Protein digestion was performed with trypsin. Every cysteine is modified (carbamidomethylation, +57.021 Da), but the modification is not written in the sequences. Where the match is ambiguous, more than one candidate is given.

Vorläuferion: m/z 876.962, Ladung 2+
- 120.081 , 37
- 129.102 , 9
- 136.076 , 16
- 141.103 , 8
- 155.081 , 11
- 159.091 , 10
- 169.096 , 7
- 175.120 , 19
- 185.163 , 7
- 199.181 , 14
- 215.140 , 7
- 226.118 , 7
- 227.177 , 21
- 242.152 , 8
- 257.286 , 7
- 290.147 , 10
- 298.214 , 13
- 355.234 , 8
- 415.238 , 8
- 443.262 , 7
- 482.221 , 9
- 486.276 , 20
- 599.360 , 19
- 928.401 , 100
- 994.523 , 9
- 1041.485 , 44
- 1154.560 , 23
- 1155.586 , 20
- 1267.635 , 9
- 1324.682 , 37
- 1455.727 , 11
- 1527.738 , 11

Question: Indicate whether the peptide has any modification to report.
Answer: None.

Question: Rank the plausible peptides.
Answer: IIAMGLLLPFSDCFR
Confidence: 99%
Other contenders: -

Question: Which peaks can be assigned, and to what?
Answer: imm. F (120.081) | y1 (175.120) | a2 (199.181) | b2 (227.177) | b3 (298.214) | int(MGLL) (415.238) | y3 (482.221) | b5 (486.276) | b6 (599.360) | y7 (928.401) | y8 (1041.485) | y9 (1154.560) | y11 (1324.682) | y12 (1455.727)

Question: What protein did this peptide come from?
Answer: Formin-2 (FMN2, Q9NZ56), residues 565 to 579.

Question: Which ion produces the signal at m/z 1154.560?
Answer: The m/z 1154.560 peak is y9, meaning the last 9 residues (LLPFSDCFR), charge 1+.

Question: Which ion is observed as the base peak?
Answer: m/z 928.401 = y7; the last 7 residues (PFSDCFR), charge 1+.